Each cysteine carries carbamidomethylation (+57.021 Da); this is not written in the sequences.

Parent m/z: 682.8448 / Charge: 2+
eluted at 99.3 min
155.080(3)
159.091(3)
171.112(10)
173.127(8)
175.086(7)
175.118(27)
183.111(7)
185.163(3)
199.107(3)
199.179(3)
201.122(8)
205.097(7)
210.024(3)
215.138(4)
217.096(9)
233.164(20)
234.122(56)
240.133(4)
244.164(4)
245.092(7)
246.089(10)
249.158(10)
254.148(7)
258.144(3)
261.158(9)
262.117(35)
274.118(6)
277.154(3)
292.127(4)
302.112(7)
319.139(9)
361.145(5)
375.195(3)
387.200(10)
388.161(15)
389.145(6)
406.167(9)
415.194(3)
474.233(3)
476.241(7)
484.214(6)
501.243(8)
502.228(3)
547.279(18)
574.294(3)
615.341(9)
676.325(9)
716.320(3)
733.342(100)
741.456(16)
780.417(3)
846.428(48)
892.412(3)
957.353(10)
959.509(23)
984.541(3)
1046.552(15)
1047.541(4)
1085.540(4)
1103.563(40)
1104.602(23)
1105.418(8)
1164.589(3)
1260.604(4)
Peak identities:
733.34: y7
234.12: a2
846.43: y8
1103.56: y11
262.12: b2
175.12: y1
959.51: y9
547.28: y5
388.16: b4-H2O
1046.55: y10
171.11: int IG
319.14: b3
406.17: b4
676.33: y6
173.13: int SL-CO
201.12: int SL
501.24: b5-H2O
476.24: y4
302.11: b3-NH3
205.10: int FG
245.09: b2-NH3
183.11: int SL-H2O
389.15: b4-NH3
274.12: int FGS-H2O
1085.54: y11-H2O
292.13: int FGS
240.13: int GSL-H2O
258.14: int GSL
375.20: y3
502.23: b5-NH3
716.32: y7-NH3
First choice: NFGSLIGEATAER, probability 99%
Modifications: none
Elemental formula: C58H93N17O21
Calculated mass: 1363.6732 Da
Mass error: +1.4 ppm
Matched intensity: 70%
Measured neutral mass: 1363.675 Da

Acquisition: Digestion was done with trypsin. Instrument for these spectra: Q Exactive.